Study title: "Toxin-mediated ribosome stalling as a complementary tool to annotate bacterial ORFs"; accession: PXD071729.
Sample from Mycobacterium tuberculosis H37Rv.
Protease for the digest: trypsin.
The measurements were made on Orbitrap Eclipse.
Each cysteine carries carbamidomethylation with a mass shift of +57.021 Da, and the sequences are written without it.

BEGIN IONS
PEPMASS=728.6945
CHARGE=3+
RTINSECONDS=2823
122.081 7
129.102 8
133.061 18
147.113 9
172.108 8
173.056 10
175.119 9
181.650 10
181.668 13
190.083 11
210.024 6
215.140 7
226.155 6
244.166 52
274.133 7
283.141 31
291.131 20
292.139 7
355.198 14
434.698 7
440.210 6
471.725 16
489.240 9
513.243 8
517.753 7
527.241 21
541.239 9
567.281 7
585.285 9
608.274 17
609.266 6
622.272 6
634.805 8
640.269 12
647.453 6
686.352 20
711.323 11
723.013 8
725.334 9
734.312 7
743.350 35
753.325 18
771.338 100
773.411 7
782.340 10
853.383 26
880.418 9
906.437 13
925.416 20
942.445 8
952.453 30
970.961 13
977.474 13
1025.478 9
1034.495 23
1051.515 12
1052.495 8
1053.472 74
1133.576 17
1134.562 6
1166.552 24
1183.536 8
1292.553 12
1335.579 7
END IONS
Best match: STQDHAAAAVVVGPHGTPDEPK
ID confidence: confident
Elemental formula: C93H146N28O33
Mass error: +0.4 ppm
Bonds covered: 13 of 21
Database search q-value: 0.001
Neutral mass: 2183.062 Da
Termini: one end was not made by the enzyme
Labelled peaks:
y1-H2O 129.102
y1 147.113
y2-H2O 226.155
y2 244.166
int. GPH 292.139
y3-H2O 355.198
y9++ 489.240
y10++ 517.753
y11++ 567.281
y5 585.285
b6 640.269
parent-NH3+++ 723.013
y7-H2O 725.334
y7 743.350
b8 782.340
b9 853.383
y8 880.418
b19++ 906.437
b10 952.453
b20++ 970.961
y9 977.474
y10 1034.495
b11 1051.515
y11 1133.576